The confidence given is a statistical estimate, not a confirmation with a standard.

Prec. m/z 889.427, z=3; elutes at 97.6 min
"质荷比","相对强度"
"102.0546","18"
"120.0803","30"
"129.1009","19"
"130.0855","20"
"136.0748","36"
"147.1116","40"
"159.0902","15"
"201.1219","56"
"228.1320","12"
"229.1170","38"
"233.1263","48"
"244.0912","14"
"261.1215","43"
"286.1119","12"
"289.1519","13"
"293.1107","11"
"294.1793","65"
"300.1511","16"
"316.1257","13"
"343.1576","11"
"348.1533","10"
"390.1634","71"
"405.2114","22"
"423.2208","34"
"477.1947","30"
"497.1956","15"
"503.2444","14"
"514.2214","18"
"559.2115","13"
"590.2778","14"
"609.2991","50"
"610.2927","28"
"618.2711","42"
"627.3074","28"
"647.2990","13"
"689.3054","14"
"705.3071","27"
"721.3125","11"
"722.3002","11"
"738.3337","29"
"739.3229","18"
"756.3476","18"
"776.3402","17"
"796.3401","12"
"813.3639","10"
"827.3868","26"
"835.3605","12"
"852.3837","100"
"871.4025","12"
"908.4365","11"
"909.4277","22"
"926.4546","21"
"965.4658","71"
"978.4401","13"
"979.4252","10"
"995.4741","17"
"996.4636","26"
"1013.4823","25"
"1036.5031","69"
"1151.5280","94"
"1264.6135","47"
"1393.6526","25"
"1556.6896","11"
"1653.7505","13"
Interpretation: DLNGNLEGLSPYELDALNEWEFK (99%)
Formula: C120H176N28O41; Calculated monoisotopic mass: 2665.2548 Da; Matched intensity: 89%; Bond coverage: 19 of 22; Protein match: Cytochrome b5 heme-binding domain-containing protein (AXG93_4368s1010, A0A176VZI5); Residues: 124-146; Measured neutral mass: 2665.259 Da
Peak identities: y6 at 852.3837, y9 at 1151.5280, y7 at 965.4658, int(PYE) at 390.1634, y8 at 1036.5031, y2 at 294.1793, a2 at 201.1219, y4 at 609.2991, int(PY-CO) at 233.1263, y10 at 1264.6135, int(PY) at 261.1215, int(PYELD) at 618.2711, y1 at 147.1116, b2 at 229.1170, immonium Y at 136.0748, y3 at 423.2208, immonium F at 120.0803, int(SPYE) at 477.1947, y5 at 738.3337, b6 at 627.3074, b10-NH3 at 996.4636, y13++ at 827.3868, y11 at 1393.6526, b10 at 1013.4823, b9-NH3 at 909.4277, y3-H2O at 405.2114, b9 at 926.4546, y1-NH3 at 130.0855, y1-H2O at 129.1009, b7-NH3 at 739.3229, b5 at 514.2214, immonium E at 102.0546, b7 at 756.3476, b10-H2O at 995.4741, int(LEG) at 300.1511, b5-NH3 at 497.1956, immonium W at 159.0902, int(PYEL) at 503.2444, int(PYELDA) at 689.3054, int(NE) at 244.0912, int(NEWE) at 559.2115, int(EW) at 316.1257, int(NGN) at 286.1119, y6-NH3 at 835.3605, int(LN) at 228.1320, b8-NH3 at 796.3401, int(YE) at 293.1107, y5-NH3 at 721.3125, b9-H2O at 908.4365, b3 at 343.1576, b8 at 813.3639, int(SPY) at 348.1533

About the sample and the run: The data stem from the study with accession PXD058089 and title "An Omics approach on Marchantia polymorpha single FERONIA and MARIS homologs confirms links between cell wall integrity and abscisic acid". The analysed material came from Marchantia polymorpha. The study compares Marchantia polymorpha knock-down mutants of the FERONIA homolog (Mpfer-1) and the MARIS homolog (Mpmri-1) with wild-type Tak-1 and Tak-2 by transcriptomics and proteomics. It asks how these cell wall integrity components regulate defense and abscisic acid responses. Sample details: run type: fraction series; material: thallus with rhizoids; pooled conditions: Tak-1, Tak-2, Mpfer-1, Mpmri-1; extract: strong cation exchange fractionation; fraction: SCX fraction 6. Protein cleavage by trypsin. Which instrument and fragmentation? Q Exactive Plus and HCD.